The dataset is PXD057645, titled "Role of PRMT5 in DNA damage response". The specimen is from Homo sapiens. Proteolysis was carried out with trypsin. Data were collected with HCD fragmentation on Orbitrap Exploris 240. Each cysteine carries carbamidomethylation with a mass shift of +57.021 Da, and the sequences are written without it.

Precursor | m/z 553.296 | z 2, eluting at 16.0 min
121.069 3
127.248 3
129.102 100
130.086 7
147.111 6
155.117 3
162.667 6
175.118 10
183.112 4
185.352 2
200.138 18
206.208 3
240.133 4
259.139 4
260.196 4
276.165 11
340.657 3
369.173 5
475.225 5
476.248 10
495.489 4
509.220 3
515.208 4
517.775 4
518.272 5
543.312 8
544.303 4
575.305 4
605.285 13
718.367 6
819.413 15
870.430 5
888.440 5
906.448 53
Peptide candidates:
* AKSTLEAETR, probability 99%
Modified residues: none
Elemental formula: C45H80N14O18
Theoretical neutral mass: 1104.5775 Da
Backbone bonds with an ion: 8 of 9
Protein's organism: Homo sapiens
Assignments: 906.448 y8, 200.138 b2, 819.413 y7, 605.285 y5, 276.165 y2, 476.248 y4, 175.118 y1, 718.367 y6, 888.440 y8-H2O, 259.139 y2-NH3, 517.775 y9²⁺, 183.112 b2-NH3